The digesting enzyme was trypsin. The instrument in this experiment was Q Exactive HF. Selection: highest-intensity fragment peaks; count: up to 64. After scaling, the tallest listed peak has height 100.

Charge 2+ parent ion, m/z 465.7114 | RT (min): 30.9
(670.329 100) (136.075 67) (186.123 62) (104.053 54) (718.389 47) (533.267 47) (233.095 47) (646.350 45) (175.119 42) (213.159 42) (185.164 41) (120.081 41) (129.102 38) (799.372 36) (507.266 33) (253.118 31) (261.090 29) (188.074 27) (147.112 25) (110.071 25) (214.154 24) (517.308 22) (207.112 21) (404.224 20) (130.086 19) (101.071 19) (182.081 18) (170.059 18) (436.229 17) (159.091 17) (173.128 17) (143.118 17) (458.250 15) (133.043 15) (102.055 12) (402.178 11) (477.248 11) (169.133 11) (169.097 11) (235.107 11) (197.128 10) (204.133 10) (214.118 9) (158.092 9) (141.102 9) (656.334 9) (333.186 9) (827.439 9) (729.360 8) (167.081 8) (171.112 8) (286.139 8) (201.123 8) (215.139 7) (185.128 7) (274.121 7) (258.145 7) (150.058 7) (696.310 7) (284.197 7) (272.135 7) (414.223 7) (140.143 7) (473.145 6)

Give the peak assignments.
102.055 (imm(E)), 104.053 (imm(M)), 120.081 (imm(F)), 136.075 (imm(Y)), 158.092 (y1-NH3), 175.119 (y1), 233.095 (a2), 261.090 (b2), 272.135 (y2-NH3), 436.229 (y3), 507.266 (y4), 670.329 (y5), 799.372 (y6)

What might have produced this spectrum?
MEYAFNR, almost certain